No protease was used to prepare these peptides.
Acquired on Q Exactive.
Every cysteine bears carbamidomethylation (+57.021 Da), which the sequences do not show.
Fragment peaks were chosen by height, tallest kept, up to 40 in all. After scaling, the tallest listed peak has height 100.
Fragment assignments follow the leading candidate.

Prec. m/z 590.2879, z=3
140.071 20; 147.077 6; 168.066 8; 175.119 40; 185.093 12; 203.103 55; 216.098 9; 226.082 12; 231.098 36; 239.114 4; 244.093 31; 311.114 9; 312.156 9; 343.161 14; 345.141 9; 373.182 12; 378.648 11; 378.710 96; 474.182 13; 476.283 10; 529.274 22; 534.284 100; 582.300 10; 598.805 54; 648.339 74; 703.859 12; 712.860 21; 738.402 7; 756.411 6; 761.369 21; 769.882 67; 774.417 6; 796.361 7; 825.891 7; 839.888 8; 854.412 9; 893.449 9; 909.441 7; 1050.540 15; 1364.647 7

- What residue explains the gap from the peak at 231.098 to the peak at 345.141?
  For a gap of 114.043, the match is asparagine (N), with residue mass 114.043.

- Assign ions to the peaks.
  y1: 175.119
a2: 203.103
int(EN-CO): 216.098
int(EN-H2O): 226.082
b2: 231.098
int(EN): 244.093
int(PVD): 312.156
int(NEV): 343.161
b3: 345.141
y7 2+: 378.710
b4: 474.182
y5: 529.274
y10 2+: 534.284
y11 2+: 598.805
y12 2+: 648.339
y13-H2O 2+: 703.859
y13 2+: 712.860
y7-H2O: 738.402
y7: 756.411
y14-NH3 2+: 761.369
y14 2+: 769.882
y15-NH3 2+: 825.891
y8-NH3: 854.412
y10-NH3: 1050.540

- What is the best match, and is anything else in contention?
  TENEVEPVDARPAADR, 99%

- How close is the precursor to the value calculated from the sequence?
  Error +1.8 ppm vs. calculated m/z 590.2869.

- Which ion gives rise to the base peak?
  Ion: y10 2+. m/z: 534.284. Corresponds to the last 10 residues (PVDARPAADR), charge 2+.